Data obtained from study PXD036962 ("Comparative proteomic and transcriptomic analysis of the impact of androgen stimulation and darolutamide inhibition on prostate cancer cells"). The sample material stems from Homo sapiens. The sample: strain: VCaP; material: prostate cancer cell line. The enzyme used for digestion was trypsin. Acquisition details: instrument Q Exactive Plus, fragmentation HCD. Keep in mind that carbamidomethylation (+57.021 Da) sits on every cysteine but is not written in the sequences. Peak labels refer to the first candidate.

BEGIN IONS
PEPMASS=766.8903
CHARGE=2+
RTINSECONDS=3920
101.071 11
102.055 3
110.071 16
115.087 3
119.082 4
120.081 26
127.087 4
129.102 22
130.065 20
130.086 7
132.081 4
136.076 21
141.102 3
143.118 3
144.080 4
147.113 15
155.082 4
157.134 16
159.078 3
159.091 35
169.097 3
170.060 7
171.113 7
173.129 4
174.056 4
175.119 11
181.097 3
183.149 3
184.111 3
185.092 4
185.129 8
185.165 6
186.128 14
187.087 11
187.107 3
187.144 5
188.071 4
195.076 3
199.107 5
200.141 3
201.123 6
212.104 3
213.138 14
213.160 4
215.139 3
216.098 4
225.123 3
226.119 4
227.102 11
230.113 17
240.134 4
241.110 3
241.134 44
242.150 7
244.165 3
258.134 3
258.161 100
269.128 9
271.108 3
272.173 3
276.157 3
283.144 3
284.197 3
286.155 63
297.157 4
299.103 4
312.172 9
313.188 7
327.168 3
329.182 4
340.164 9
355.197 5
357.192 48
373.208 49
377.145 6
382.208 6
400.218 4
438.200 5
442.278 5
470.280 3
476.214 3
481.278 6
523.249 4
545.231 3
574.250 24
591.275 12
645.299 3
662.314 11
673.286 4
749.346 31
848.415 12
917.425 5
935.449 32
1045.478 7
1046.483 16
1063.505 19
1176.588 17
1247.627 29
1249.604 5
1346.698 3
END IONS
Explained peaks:
147.113 → y1 +K
276.157 → y2 +E
373.208 → y3 +P
591.275 → y4 +W[Dioxidation]
662.314 → y5 +A
749.346 → y6 +S
848.415 → y7 +V
935.449 → y8 +S
1063.505 → y9 +Q
1176.588 → y10 +I
1247.627 → y11 +A
1346.698 → y12 +V
286.155 → b2 +WV
357.192 → b3 +A
470.280 → b4 +I
129.102 → y1-H2O
130.086 → y1-NH3
355.197 → y3-H2O
574.250 → y4-NH3
1046.483 → y9-NH3
523.249 → y9-H2O²⁺
258.161 → a2
442.278 → a4
143.118 → internal-VA-CO
157.134 → internal-AI-CO
159.078 → internal-SA
169.097 → internal-SV-H2O
171.113 → internal-VA
185.129 → internal-AI
187.107 → internal-SV
199.107 → internal-PE-CO
216.098 → internal-QS
227.102 → internal-PE
242.150 → internal-IQ
284.197 → internal-VAI
313.188 → internal-AIQ
329.182 → internal-IQS
377.145 → internal-SAW[Dioxidation]
400.218 → internal-AIQS
476.214 → internal-VSAW[Dioxidation]
101.071 → immonium Q
102.055 → immonium E
159.091 → immonium W
ID: WVAIQSVSAW[Dioxidation]PEK [very likely, 90%]
Modifications: dioxidation on W10
Molecular formula: C71H105N17O21
Calculated monoisotopic mass: 1531.7671 Da
Error: -0.7 ppm
Matched intensity: 63%
Bonds covered: 12 of 12
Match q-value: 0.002
Measured neutral mass: 1531.766 Da
Residues whose order the peaks leave open: none